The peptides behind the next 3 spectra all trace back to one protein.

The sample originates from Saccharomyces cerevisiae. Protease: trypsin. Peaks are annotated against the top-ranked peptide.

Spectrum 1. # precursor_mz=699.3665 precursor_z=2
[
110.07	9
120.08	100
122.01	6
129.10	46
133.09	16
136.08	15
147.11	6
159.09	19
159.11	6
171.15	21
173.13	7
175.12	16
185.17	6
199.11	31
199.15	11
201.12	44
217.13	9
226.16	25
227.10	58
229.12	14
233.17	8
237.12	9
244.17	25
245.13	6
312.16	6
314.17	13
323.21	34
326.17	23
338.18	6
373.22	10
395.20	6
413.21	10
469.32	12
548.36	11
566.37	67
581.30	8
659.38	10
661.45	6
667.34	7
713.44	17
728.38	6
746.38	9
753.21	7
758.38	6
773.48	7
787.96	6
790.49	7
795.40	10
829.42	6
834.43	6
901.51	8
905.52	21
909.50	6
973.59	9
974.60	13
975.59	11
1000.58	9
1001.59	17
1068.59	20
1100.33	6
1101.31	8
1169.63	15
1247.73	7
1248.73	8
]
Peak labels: {"120.08": "Imm-F", "136.08": "Imm-Y", "175.12": "y1", "201.12": "a2", "229.12": "b2", "312.16": "b3-18", "548.36": "y4", "661.45": "y5", "773.48": "y6-17", "790.49": "y6", "905.52": "y7", "1068.59": "y8", "1169.63": "y9"}
Peptide call: DLTYDEIILFR - 99%

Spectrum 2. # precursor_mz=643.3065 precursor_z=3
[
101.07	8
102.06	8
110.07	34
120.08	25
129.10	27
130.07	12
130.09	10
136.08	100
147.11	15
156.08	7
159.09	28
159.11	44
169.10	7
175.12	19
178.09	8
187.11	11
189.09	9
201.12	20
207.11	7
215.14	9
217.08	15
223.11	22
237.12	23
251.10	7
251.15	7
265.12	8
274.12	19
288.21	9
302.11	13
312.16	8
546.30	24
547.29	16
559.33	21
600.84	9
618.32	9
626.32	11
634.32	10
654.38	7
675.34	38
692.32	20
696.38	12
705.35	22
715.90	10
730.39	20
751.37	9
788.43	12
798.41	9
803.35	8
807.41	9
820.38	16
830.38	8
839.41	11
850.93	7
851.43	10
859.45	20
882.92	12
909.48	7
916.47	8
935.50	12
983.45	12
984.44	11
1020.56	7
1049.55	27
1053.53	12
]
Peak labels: {"102.06": "Imm-E", "110.07": "Imm-H", "120.08": "Imm-F", "136.08": "Imm-Y", "175.12": "y1", "223.11": "a2", "251.10": "b2", "546.30": "y5", "634.32": "y11-18^2", "675.34": "y6", "751.37": "y13-18^2", "788.43": "y7", "807.41": "y15-64^2", "820.38": "b15^2", "839.41": "y15^2", "882.92": "y16^2", "935.50": "y8", "1049.55": "y9"}
Peptide call: YSTGSM(ox)HVNFIESAVNR - 99%

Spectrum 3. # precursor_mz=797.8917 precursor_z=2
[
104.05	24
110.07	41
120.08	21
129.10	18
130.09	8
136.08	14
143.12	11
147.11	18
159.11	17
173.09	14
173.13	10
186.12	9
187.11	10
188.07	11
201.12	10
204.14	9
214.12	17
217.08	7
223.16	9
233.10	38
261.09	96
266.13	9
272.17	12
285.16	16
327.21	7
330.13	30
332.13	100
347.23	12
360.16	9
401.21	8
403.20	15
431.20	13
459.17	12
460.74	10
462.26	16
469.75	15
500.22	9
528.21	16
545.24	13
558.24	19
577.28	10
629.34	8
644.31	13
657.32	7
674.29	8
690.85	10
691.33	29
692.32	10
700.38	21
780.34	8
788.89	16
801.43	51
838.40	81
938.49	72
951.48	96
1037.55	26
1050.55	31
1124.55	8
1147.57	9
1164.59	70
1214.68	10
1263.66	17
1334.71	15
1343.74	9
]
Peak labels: {"104.05": "Imm-M", "120.08": "Imm-F", "129.10": "y1-18", "130.09": "y1-17", "147.11": "y1", "173.13": "internal SI-28", "186.12": "internal VN-28", "201.12": "internal SI", "214.12": "internal VN", "233.10": "a2", "261.09": "b2", "285.16": "internal AVN", "327.21": "internal NVI", "332.13": "b3", "347.23": "y3", "403.20": "a4", "431.20": "b4", "462.26": "y4", "528.21": "b5-17", "545.24": "b5", "577.28": "y5", "644.31": "b6", "691.33": "y6", "788.89": "p-18^2", "838.40": "y7", "951.48": "y8", "1050.55": "y9", "1147.57": "y10-17", "1164.59": "y10", "1263.66": "y11", "1334.71": "y12"}
Peptide call: MEAVNVIFNDDSIK - 99%

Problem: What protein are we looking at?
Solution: Intermembrane lipid transfer protein VPS13 (VPS13, Q07878).